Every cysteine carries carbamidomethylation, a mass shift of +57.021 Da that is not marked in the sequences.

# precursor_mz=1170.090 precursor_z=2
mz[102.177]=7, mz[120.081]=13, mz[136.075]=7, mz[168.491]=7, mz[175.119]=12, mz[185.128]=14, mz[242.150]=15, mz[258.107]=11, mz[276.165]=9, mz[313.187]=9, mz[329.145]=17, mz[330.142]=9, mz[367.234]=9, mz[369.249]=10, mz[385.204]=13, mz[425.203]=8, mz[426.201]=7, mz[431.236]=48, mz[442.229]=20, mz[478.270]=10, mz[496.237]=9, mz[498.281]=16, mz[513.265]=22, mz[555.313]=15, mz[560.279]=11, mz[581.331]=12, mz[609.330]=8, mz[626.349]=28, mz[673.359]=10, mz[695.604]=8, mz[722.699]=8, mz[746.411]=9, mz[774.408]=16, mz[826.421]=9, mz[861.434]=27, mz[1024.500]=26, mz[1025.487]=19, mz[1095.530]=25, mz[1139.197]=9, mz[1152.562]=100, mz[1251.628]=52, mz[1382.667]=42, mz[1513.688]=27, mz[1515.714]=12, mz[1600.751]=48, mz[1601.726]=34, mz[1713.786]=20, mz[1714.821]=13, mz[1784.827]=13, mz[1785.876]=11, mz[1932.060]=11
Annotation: immonium Y = 136.08; y1 = 175.12; b2 = 185.13; IQ internal = 242.15; QE internal = 258.11; AIQ internal = 313.19; QEA internal = 329.15; y4 = 431.24; AIQE internal = 442.23; b5 = 555.31; y5 = 560.28; b6-NH3 = 609.33; b6 = 626.35; y6 = 673.36; y7 = 774.41; y8 = 861.43; y9 = 1024.50; y10 = 1095.53; y11 = 1152.56; y12 = 1251.63; y13 = 1382.67; y15 = 1600.75
Candidate: LAIQEALSMMVGAYSTLEGAQR
P(correct): 99%
Could also be: n/a
Modifications: none
Chemical formula: C100H167N27O33S2
Bond coverage: 15 of 21
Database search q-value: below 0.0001
Protein: Proteasome adapter and scaffold protein ECM29 (ECPAS, Q5VYK3)
Location: 457-478
Observed mass: 2338.165 Da
Residues the ladder does not order: L1-A2, I3-E5, S8-M9, G19-Q21

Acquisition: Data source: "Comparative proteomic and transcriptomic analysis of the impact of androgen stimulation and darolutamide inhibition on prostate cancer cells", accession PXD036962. organism=Homo sapiens. Androgen-sensitive VCaP prostate cancer cells were stimulated with the synthetic androgen R1881 and treated with the AR antagonist darolutamide, and profiled by label-free proteomics at two time points. The study compares protein responses with transcript responses to androgen stimulation and AR inhibition. Sample details: strain: VCaP; material: prostate cancer cell line. Proteolysis: trypsin. For these measurements the instrument was Q Exactive Plus and fragmentation was done by HCD.